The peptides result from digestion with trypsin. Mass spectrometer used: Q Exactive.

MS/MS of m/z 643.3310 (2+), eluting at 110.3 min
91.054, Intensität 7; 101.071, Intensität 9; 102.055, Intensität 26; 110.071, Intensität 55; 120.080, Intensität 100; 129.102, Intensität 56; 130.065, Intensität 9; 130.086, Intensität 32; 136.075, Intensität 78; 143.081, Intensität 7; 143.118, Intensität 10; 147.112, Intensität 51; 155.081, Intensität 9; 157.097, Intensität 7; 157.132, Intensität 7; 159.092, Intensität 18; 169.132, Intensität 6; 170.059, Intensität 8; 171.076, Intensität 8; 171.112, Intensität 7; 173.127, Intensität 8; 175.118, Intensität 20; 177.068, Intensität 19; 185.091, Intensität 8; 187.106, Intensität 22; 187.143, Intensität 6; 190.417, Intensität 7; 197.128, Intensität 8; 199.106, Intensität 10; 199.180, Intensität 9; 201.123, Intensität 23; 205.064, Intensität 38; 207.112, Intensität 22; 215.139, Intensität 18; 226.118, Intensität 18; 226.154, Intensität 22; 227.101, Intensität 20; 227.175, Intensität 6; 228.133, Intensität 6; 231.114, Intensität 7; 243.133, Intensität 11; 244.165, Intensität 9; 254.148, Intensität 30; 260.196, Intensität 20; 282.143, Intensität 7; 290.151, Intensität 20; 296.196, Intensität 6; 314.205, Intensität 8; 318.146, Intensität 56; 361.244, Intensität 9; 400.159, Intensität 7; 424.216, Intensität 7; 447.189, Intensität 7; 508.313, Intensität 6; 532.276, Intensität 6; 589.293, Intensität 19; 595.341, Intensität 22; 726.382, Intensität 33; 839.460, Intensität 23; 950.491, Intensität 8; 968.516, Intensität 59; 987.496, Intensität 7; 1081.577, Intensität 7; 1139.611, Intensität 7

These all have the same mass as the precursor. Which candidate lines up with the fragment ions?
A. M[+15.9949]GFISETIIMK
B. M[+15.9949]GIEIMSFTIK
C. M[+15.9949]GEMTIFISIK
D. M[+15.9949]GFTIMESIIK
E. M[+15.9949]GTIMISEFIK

B, i.e. M[+15.9949]GIEIMSFTIK. Totals of matched b and y ions: 3 for A, 12 for B, 4 for C, 4 for D and 4 for E.

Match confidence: 99%
Peaks accounted for:
y(1)+	147.112
y(2)+	260.196
y(3)+	361.244
y(4)+	508.313
y(5)+	595.341
y(6)+	726.382
y(7)+	839.460
y(8)+	968.516
y(9)+	1081.577
b(2)+	205.064
b(3)+	318.146
b(4)+	447.189
y(1)-H2O+	129.102
y(1)-NH3+	130.086
y(8)-H2O+	950.491
b(3)-CH4SO+	254.148
a(2)+	177.068
a(3)+	290.151
GI-CO internal	143.118
GI internal	171.112
TI-CO internal	187.143
TI-H2O internal	197.128
TI internal	215.139
IE internal	243.133
E immonium	102.055
F immonium	120.080